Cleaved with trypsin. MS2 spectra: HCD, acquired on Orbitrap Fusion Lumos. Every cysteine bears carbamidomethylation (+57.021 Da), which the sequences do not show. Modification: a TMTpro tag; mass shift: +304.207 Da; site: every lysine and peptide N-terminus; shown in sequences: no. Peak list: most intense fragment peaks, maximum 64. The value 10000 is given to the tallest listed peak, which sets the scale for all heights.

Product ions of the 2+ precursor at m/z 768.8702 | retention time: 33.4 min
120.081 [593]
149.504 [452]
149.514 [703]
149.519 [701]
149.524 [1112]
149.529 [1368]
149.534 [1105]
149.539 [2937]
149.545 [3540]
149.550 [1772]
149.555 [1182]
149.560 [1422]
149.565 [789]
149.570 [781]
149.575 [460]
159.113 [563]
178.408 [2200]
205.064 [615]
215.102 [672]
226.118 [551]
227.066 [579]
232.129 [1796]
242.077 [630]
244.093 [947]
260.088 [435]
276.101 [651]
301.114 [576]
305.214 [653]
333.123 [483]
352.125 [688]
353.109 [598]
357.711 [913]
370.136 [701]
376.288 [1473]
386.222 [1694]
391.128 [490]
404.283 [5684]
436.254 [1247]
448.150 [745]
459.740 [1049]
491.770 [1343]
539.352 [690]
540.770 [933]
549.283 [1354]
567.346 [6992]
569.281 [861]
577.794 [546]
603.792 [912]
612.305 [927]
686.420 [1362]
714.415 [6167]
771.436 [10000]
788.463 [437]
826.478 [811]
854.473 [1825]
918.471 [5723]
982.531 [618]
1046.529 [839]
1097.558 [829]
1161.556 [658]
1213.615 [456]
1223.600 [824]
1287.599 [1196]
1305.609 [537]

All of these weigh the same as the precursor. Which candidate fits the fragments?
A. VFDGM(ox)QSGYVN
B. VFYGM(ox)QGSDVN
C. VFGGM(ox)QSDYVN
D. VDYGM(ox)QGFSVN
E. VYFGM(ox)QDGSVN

Answer E: VYFGM(ox)QDGSVN. Matching the b and y ions to the spectrum gives 3 for A, 7 for B, 3 for C, 3 for D and 9 for E.

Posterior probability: 99%
Explained peaks: 120.08 = imm(F), 205.06 = internal GM(ox), 215.10 = y2-NH3, 232.13 = y2, 242.08 = internal DGS-H2O, 244.09 = internal QD, 260.09 = internal DGS, 276.10 = internal M(ox)Q, 301.11 = internal QDG, 305.21 = intact tag, 333.12 = internal GM(ox)Q, 376.29 = a1, 391.13 = internal M(ox)QD, 404.28 = b1, 448.15 = internal GM(ox)QD, 539.35 = a2, 567.35 = b2, 686.42 = a3, 714.42 = b3, 771.44 = b4, 854.47 = b5-CH4SO, 918.47 = b5, 982.53 = b6-CH4SO, 1046.53 = b6, 1097.56 = b7-CH4SO, 1161.56 = b7, 1287.60 = b9-H2O, 1305.61 = b9